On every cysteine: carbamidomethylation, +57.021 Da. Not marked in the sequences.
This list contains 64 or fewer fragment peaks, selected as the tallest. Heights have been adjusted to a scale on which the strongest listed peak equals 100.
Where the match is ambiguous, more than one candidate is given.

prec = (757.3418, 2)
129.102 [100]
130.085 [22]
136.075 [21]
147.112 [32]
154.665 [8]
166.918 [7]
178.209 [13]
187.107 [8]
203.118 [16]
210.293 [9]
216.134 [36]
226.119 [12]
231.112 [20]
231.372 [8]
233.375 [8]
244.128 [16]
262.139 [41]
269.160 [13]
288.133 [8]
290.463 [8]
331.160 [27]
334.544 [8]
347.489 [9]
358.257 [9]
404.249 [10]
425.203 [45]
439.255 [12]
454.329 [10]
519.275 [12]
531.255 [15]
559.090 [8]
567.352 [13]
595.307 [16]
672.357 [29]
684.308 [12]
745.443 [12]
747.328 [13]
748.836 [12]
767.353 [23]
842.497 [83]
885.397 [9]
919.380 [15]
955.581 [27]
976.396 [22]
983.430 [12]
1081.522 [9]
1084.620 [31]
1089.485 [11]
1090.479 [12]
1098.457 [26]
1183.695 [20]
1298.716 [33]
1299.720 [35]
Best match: (+26.02)-FGGKDTDGDGIYDK - 0.80
Neutral mass: 1512.669 Da
Fragment ions:
129.10	y1-H2O
425.20	y3
262.14	y2
147.11	y1
1098.46	y10
767.35	y7
976.40	b10
130.09	y1-NH3
136.08	immonium Y
231.11	b2
244.13	y2-H2O
595.31	y5
203.12	a2
531.26	b5
919.38	b9
747.33	b7
1090.48	b11 iso1
748.84	parent-NH3++
983.43	y9
1089.49	b11
288.13	b3

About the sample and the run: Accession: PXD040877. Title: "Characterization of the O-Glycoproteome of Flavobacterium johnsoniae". Sample species: Flavobacterium johnsoniae UW101. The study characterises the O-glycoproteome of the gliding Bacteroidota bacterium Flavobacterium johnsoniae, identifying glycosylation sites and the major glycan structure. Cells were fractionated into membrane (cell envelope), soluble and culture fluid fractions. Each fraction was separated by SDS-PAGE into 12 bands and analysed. Sample details: strain: UW101; extract: SDS-PAGE gel bands, trypsin digest. Digestion of the proteins employed trypsin. The mass spectrometer was Orbitrap Fusion Lumos.